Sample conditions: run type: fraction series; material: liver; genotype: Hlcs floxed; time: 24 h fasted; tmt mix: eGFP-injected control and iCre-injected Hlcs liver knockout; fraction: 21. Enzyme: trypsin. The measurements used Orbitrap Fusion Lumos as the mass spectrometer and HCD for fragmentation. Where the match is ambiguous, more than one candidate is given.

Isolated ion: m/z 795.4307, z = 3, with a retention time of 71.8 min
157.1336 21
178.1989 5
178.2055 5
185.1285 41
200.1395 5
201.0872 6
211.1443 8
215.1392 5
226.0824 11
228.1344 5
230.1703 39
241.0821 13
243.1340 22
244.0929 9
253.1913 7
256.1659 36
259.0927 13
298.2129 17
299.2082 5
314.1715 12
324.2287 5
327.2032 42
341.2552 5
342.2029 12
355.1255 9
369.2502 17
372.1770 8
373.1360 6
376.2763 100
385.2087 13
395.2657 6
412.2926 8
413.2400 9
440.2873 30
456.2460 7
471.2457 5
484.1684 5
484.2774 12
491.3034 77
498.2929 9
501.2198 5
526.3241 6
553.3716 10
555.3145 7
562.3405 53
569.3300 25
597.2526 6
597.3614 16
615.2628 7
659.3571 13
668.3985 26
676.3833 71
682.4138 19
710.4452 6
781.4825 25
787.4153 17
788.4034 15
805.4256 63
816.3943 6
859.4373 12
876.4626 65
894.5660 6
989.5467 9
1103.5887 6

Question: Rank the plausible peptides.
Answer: IAIAALEVLEEENLAENADK[TMT6plex] (almost certain)

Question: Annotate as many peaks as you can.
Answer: 157.1336 = a2, 185.1285 = b2, 200.1395 = internal NL-CO, 201.0872 = internal AE, 215.1392 = internal LE-CO, 226.0824 = internal EN-H2O, 228.1344 = internal NL, 230.1703 = whole tag, 241.0821 = internal EE-H2O, 243.1340 = internal LE, 244.0929 = internal EN, 256.1659 = internal AIA, 259.0927 = internal EE, 298.2129 = b3, 314.1715 = internal ALE, 327.2032 = internal AIAA, 341.2552 = a4, 342.2029 = internal LEV, 355.1255 = internal EEN-H2O, 369.2502 = b4, 372.1770 = internal LEE, 373.1360 = internal EEN, 376.2763 = y1, 385.2087 = internal AALE, 412.2926 = a5, 413.2400 = internal ALEV, 440.2873 = b5, 471.2457 = internal EVLE, 491.3034 = y2, 501.2198 = internal LEEE, 553.3716 = b6, 562.3405 = y3, 659.3571 = y4-NH3, 676.3833 = y4, 682.4138 = b7, 781.4825 = b8, 787.4153 = y5-H2O, 788.4034 = y5-NH3, 805.4256 = y5, 859.4373 = y6-NH3, 876.4626 = y6, 894.5660 = b9, 989.5467 = y7, 1103.5887 = y8

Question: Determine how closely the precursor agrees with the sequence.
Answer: The expected m/z is 795.4301, making the error +0.7 ppm.

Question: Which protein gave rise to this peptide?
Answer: Ornithine aminotransferase, mitochondrial (Oat, P29758), residues 332 to 351.

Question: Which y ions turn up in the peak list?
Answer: y1, y2, y3, y4, y5, y6, y7 and y8.

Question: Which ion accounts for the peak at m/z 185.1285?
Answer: The ion b2 accounts for m/z 185.1285: the first 2 residues (IA), charge 1+.